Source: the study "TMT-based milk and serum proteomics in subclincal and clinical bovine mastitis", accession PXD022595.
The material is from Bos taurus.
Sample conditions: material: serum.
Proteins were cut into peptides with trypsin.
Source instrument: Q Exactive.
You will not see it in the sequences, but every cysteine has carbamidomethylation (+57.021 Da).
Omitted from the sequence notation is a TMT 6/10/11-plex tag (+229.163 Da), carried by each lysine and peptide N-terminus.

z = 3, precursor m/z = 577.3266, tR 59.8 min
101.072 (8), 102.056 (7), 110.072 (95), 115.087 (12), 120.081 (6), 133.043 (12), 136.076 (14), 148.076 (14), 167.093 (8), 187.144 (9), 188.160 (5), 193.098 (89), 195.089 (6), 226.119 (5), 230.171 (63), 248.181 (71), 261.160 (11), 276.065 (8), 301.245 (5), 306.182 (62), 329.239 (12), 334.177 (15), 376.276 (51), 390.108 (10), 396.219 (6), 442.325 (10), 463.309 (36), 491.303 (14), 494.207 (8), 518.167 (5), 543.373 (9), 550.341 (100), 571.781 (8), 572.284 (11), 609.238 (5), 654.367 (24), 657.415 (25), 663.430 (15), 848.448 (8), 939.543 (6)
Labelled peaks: 376.276: y1, 491.303: y2, 654.367: y3, 396.219: y4++, 848.448: y5, 329.239: b1, 442.325: b2, 543.373: b3, 657.415: b4, 939.543: b7, 301.245: a1, 101.072: Imm-Q, 110.072: Imm-H, 136.076: Imm-Y, 230.171: intact tag
Peptide: VITNPQGHYDK
Confidence: firm, 99%
Molecular formula: C72[13C]8H126N18[15N]2O22; Measured neutral mass: 1728.958 Da